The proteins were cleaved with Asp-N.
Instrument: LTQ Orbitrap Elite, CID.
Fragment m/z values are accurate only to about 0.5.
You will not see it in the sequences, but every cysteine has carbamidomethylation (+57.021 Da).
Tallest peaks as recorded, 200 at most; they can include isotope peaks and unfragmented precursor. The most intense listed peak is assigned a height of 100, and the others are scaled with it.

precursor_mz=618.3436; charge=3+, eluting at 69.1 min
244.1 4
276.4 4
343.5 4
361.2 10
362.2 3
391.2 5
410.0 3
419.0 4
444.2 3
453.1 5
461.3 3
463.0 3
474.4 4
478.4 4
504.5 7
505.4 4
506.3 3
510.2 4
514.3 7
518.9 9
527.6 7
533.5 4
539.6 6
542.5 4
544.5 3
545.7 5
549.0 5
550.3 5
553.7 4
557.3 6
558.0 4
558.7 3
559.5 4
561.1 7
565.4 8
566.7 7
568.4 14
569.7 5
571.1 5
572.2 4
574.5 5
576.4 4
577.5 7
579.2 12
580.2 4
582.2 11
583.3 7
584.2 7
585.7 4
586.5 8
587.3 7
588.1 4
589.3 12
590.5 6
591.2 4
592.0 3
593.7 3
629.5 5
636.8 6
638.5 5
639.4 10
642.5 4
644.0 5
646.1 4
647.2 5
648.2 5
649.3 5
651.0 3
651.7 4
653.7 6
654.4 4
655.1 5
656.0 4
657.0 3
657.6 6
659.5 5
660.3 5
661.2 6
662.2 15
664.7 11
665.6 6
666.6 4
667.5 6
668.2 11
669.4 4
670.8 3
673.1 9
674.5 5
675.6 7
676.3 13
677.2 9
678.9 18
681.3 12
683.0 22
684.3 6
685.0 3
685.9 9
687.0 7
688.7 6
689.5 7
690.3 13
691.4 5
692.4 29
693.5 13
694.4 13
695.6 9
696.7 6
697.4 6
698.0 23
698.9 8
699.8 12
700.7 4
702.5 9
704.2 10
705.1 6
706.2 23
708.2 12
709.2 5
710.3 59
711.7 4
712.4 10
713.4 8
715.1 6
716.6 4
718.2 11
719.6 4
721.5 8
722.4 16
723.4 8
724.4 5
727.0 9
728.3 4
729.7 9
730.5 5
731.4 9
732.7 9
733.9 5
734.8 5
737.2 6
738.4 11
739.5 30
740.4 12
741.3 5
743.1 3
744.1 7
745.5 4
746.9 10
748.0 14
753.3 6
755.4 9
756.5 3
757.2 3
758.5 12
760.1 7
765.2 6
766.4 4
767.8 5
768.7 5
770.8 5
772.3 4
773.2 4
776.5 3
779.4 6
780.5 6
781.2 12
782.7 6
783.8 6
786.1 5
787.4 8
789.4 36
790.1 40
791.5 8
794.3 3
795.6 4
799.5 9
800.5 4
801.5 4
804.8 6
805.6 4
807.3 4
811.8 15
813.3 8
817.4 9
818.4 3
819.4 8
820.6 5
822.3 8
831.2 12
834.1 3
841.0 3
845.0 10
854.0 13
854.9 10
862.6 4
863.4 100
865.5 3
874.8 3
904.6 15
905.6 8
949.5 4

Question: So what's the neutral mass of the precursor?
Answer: Multiplying (m/z − 1.00728) by 3 gives a neutral mass of 1852.009 Da.

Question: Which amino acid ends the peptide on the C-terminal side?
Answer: Serine, S.

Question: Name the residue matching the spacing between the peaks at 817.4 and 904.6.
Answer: The residue mass of serine (S) is 87.0, which matches the gap of 87.2.

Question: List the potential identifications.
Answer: KFTFTNPLSSKKLPASS
Posterior probability: 0.99

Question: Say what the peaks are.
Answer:
- y16²⁺, 863.4
- y15²⁺, 789.4
- b6, 739.5
- y9, 904.6
- b12²⁺, 690.3
- b15²⁺, 831.2
- b6 iso1, 740.4
- y4, 361.2
- b13²⁺, 746.9
- y7-H2O, 712.4
- b9²⁺, 518.9
- y8, 817.4
- b7-NH3, 819.4
- y9 iso1, 905.6
- b7-NH3 iso1, 820.6
- b8, 949.5
- y8 iso1, 818.4
- y4 iso1, 362.2

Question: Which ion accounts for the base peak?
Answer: That's y16²⁺ at m/z 863.4, in other words the last 16 residues (FTFTNPLSSKKLPASS), charge 2+.